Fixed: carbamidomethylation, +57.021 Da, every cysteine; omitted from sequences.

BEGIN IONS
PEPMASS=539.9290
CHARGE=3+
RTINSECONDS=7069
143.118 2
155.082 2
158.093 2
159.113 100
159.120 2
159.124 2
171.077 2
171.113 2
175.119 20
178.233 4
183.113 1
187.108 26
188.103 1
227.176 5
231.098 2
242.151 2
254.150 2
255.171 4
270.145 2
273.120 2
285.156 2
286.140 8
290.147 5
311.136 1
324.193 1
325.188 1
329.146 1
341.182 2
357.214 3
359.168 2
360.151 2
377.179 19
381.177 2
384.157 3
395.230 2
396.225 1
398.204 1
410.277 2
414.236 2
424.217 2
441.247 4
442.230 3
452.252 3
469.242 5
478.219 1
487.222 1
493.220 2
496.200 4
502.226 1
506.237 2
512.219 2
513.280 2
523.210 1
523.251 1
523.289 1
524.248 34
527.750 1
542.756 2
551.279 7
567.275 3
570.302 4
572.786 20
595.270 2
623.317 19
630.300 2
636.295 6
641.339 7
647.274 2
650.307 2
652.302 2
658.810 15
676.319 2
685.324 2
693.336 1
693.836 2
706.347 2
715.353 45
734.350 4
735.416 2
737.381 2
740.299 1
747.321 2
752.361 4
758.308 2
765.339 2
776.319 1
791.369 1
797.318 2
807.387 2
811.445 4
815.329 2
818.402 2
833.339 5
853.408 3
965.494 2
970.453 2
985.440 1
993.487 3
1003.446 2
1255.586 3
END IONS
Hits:
  SVLGDVGITEVFSDR with an aluminium ion in place of three protons (+23.958 Da); the site is not settled, fairly confident
Source protein: Alpha-1-antiproteinase (SERPINA1, P34955)
Residues: 323-337
Organism: Bos taurus
Peak annotations:
* 143.118 = int(LG-CO)
* 158.093 = y1-NH3
* 159.113 = a2
* 171.113 = int(LG)
* 175.119 = y1
* 187.108 = b2
* 231.098 = int(TE)
* 273.120 = y2-NH3
* 290.147 = y2
* 357.214 = b4
* 359.168 = y3-H2O
* 360.151 = y3-NH3
* 377.179 = y3
* 496.200 = b5
* 506.237 = y4-H2O
* 524.248 = y4
* 567.275 = a6
* 595.270 = b6
* 623.317 = y5
* 734.350 = y6-H2O
* 752.361 = y6
* 853.408 = y7

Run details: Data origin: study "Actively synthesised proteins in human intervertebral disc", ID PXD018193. The sample was obtained from Homo sapiens. Recorded for this sample: material: annulus fibrosus; clinical group: adolescent idiopathic scoliosis (young, non-degenerated); treatment: ex vivo explant culture with heavy arginine and lysine in hypoxia (1% oxygen); time: 7 days; medium: arginine- and lysine-free alpha-MEM with 10% dialysed FBS, Arg6 and Lys4. Peptides were generated by digestion with trypsin. MS/MS on Orbitrap Fusion Lumos, fragmentation by HCD.